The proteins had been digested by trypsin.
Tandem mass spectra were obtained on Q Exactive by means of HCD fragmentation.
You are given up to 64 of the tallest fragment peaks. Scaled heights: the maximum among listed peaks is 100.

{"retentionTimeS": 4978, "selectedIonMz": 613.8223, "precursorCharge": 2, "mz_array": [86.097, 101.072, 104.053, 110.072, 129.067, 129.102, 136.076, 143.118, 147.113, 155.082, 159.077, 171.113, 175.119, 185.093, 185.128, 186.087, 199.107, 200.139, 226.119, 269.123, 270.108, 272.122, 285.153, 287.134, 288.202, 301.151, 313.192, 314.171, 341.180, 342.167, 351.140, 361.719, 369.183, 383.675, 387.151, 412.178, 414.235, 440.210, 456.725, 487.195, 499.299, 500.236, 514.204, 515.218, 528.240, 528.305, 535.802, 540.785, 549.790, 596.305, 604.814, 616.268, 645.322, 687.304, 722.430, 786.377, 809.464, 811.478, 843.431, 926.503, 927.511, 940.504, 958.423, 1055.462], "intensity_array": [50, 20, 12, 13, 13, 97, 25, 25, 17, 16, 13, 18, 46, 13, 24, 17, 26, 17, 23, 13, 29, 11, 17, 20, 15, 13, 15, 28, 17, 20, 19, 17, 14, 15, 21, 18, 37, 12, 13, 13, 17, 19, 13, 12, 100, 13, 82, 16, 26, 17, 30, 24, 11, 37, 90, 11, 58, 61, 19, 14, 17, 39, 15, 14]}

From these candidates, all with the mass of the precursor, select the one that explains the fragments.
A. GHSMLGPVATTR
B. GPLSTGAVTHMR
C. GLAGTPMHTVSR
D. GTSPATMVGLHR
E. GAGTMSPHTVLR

(E)
The counts of b and y ions that match are 1 for A, 2 for B, 2 for C, 2 for D and 10 for E.

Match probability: 99%
Peaks accounted for: 86.10 -> L/I immonium, 101.07 -> a2, 104.05 -> M immonium, 110.07 -> H immonium, 129.07 -> b2, 175.12 -> y1, 186.09 -> b3, 269.12 -> b4-H2O, 287.13 -> b4, 288.20 -> y2, 361.72 -> y6 2+, 487.20 -> b6-H2O, 540.79 -> y10-H2O 2+, 549.79 -> y10 2+, 604.81 -> p-H2O 2+, 722.43 -> y6, 809.46 -> y7, 940.50 -> y8